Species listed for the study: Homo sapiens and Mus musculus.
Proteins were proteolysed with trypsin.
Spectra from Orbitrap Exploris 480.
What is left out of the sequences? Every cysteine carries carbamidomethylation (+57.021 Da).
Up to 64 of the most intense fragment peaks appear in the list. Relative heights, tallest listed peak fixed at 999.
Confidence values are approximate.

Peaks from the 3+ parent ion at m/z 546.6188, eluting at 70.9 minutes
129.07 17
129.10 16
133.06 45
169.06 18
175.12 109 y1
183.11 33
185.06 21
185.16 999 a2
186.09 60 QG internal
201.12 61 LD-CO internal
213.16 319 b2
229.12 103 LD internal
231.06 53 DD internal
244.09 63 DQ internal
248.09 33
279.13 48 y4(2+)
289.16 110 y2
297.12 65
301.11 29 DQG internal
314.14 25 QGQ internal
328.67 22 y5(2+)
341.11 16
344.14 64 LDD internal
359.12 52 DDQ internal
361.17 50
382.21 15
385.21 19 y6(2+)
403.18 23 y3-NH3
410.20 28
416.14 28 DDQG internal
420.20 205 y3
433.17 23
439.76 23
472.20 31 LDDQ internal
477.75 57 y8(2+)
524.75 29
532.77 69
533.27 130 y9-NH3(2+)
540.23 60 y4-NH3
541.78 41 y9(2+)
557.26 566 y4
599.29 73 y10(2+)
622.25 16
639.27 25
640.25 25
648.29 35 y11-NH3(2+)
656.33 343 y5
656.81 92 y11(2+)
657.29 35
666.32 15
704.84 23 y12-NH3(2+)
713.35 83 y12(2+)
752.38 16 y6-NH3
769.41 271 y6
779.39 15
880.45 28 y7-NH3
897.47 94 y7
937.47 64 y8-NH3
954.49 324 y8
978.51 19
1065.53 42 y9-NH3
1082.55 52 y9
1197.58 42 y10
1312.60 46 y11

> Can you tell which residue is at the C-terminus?
Arginine, symbol R.

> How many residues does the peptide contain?
The peptide has 14 residues.

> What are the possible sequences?
LVLDDQGQLVHMNR [99%]

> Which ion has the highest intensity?
The peak at m/z 185.16 is a2: the first 2 residues (LV), charge 1+, minus CO.

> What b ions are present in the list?
b2.